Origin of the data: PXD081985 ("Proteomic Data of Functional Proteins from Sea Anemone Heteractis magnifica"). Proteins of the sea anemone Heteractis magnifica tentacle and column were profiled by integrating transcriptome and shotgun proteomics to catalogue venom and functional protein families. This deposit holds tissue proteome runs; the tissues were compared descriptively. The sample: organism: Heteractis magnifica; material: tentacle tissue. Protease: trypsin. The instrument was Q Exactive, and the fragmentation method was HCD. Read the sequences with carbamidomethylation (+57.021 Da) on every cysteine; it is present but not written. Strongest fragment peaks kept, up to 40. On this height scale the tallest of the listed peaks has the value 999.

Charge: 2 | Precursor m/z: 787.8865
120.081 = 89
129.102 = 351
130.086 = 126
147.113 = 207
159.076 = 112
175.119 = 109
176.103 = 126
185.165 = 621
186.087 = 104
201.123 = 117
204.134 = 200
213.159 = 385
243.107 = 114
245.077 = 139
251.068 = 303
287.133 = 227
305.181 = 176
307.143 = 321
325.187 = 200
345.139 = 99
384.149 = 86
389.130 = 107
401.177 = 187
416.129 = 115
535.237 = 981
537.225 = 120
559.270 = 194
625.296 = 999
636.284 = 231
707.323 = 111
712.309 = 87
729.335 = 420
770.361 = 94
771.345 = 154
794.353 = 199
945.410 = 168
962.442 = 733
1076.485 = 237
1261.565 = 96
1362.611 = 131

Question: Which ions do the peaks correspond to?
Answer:
ion	m/z
y1-H2O	129.102
y1-NH3	130.086
y1	147.113
int(TG)	159.076
a2	185.165
int(GQ)	186.087
int(VT)	201.123
b2	213.159
int(QN)	243.107
int(TGQ)	287.133
y2	307.143
int(PMC)	389.130
int(TGQN)	401.177
y4	535.237
y5	636.284
y6	707.323
y7	794.353
y9-NH3	945.410
y9	962.442
y10	1076.485
y12	1261.565
y13	1362.611

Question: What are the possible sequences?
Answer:
1. IVTGQNPASATPMCK (prob. 99%)

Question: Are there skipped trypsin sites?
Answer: The peptide contains none.

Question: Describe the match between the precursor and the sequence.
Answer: Referenced to the computed m/z of 787.8869, the error is -0.5 ppm.

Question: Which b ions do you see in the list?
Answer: b2.